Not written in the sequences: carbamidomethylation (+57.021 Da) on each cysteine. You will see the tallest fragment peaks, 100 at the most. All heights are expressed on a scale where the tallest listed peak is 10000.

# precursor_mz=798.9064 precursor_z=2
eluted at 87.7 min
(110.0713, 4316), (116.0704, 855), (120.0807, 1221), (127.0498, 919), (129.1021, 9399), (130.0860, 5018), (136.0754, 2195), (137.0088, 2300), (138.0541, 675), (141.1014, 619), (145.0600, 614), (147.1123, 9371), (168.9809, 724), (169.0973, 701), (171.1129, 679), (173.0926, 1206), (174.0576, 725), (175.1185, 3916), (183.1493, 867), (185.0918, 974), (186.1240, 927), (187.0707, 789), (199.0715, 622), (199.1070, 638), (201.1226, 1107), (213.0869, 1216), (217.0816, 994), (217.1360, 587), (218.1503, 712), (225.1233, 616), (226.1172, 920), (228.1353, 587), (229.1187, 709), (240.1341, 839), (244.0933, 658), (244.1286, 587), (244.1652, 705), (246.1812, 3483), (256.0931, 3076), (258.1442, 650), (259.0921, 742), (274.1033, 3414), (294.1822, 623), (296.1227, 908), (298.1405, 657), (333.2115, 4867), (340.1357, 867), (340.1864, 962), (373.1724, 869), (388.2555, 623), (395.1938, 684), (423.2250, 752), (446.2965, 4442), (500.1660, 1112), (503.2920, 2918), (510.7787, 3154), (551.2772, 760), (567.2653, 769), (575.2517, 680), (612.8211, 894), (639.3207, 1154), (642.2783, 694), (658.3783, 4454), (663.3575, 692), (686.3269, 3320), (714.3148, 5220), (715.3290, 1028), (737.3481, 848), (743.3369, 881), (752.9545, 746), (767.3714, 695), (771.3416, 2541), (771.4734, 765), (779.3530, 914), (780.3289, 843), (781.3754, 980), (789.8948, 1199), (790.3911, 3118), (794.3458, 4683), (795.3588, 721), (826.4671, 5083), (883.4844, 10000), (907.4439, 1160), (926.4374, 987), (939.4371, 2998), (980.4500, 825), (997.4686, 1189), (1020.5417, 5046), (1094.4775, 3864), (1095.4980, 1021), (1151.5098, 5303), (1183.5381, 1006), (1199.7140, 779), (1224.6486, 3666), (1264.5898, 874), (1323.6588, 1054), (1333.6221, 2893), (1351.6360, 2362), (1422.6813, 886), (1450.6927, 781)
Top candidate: GSEVGFHGPAPDISVK
Confidence in the match: 0.99
Precursor error: +2.4 ppm
Share of listed intensity explained: 66%
Protein's organism: Macaca mulatta
Observed mass: 1595.798 Da
Order not shown by the fragments: G1-S2, G5-F6, P9-A10, P11-D12
Peaks accounted for:
* 147.1123 = y1
* 246.1812 = y2
* 333.2115 = y3
* 446.2965 = y4
* 658.3783 = y6
* 826.4671 = y8
* 883.4844 = y9
* 1020.5417 = y10
* 510.7787 = y10 2+
* 1224.6486 = y12
* 612.8211 = y12 2+
* 145.0600 = b2
* 274.1033 = b3
* 373.1724 = b4
* 714.3148 = b7
* 771.3416 = b8
* 939.4371 = b10
* 1151.5098 = b12
* 1264.5898 = b13
* 1351.6360 = b14
* 1450.6927 = b15
* 129.1021 = y1-H2O
* 130.0860 = y1-NH3
* 127.0498 = b2-H2O
* 256.0931 = b3-H2O
* 1333.6221 = b14-H2O
* 686.3269 = a7
* 789.8948 = parent-H2O 2+
* 790.3911 = parent-NH3 2+
* 141.1014 = int PA-CO
* 169.0973 = int PA
* 185.0918 = int PD-CO
* 199.0715 = int SE-H2O
* 201.1226 = int IS
* 213.0869 = int PD
* 217.0816 = int SE
* 226.1172 = int GPA
* 229.1187 = int EV
* 110.0713 = imm. H
* 120.0807 = imm. F

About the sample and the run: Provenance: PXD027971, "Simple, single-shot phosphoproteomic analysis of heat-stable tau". Species in the dataset: Macaca mulatta and Rattus norvegicus. Peptides were produced with trypsin as the protease. Which instrument? Q Exactive.